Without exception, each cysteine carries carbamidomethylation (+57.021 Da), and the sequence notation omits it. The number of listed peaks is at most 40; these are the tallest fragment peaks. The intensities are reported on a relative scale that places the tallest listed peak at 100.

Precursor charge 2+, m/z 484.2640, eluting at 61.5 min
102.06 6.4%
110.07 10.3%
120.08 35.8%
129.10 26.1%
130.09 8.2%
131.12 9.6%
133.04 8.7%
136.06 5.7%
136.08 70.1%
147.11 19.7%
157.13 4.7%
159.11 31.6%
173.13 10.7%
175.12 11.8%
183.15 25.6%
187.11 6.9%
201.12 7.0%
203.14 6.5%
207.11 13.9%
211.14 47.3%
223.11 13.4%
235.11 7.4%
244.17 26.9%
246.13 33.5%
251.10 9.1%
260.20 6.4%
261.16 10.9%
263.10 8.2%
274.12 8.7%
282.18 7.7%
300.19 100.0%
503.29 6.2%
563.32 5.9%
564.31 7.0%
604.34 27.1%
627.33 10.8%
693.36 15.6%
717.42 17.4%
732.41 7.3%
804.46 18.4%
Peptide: YSITQSLR [almost certain, 99%]
Elemental formula: C42H70N12O14 | Mass error: +0.0 ppm | Share of listed intensity explained: 24% | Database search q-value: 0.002 | Measured neutral mass: 966.513 Da | Order taken from the database: Q5-L7
Marked peaks:
102.06 6.4% <unknown>
110.07 10.3% <unknown>
120.08 35.8% <unknown>
129.10 26.1% <unknown>
130.09 8.2% <unknown>
131.12 9.6% <unknown>
133.04 8.7% <unknown>
136.06 5.7% <unknown>
136.08 70.1% <immonium Y>
147.11 19.7% <unknown>
157.13 4.7% <unknown>
159.11 31.6% <unknown>
173.13 10.7% <unknown>
175.12 11.8% <y1>
183.15 25.6% <unknown>
187.11 6.9% <unknown>
201.12 7.0% <unknown>
203.14 6.5% <unknown>
207.11 13.9% <unknown>
211.14 47.3% <unknown>
223.11 13.4% <a2>
235.11 7.4% <unknown>
244.17 26.9% <unknown>
246.13 33.5% <unknown>
251.10 9.1% <b2>
260.20 6.4% <unknown>
261.16 10.9% <unknown>
263.10 8.2% <unknown>
274.12 8.7% <unknown>
282.18 7.7% <unknown>
300.19 100.0% <unknown>
503.29 6.2% <y4>
563.32 5.9% <unknown>
564.31 7.0% <unknown>
604.34 27.1% <y5>
627.33 10.8% <unknown>
693.36 15.6% <unknown>
717.42 17.4% <y6>
732.41 7.3% <unknown>
804.46 18.4% <y7>

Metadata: Proteins were cut into peptides with trypsin. The technique used to fragment the peptides was HCD.